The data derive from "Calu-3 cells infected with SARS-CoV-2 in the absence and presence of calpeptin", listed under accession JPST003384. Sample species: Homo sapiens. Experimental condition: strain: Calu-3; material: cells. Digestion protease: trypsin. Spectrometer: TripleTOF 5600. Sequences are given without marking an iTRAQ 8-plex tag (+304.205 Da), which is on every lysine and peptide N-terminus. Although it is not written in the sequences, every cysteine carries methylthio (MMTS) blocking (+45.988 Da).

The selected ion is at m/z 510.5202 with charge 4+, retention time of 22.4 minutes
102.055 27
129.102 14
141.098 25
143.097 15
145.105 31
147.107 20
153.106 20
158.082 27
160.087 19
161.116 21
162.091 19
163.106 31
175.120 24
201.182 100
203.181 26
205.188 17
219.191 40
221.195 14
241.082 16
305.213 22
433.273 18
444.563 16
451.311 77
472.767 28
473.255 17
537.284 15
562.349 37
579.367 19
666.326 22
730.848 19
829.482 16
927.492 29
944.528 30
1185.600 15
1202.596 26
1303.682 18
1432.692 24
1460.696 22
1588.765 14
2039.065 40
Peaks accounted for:
| m/z | ion |
|---|---|
| 451.311 | y_1 +K |
| 579.367 | y_2 +Q |
| 829.482 | b_4 |
| 944.528 | b_5 +D |
| 472.767 | b_5 2+ |
| 537.284 | b_6 2+ +E |
| 1202.596 | b_7 +E |
| 666.326 | b_8 2+ +E |
| 444.563 | b_8 3+ |
| 1460.696 | b_9 +E |
| 730.848 | b_9 2+ |
| 1588.765 | b_10 +Q |
| 562.349 | y_2-NH3 |
| 927.492 | b_5-NH3 |
| 1185.600 | b_7-NH3 |
| 1432.692 | a_9 |
| 2039.065 | prec |
| 102.055 | imm(E) |
| 305.213 | whole tag |
Putative peptide: RPRDDEEEEQK 0.99
Mods: only the fixed ones | Formula: C70[13C]14H139N25[15N]2O31 | Calculated monoisotopic mass: 2038.0541 Da | Precursor mass error: -1.2 ppm | Cleavages seen: 7 of 10 | Source protein: Beta-catenin-like protein 1 (CTNNBL1, Q8WYA6) | Observed mass: 2038.052 Da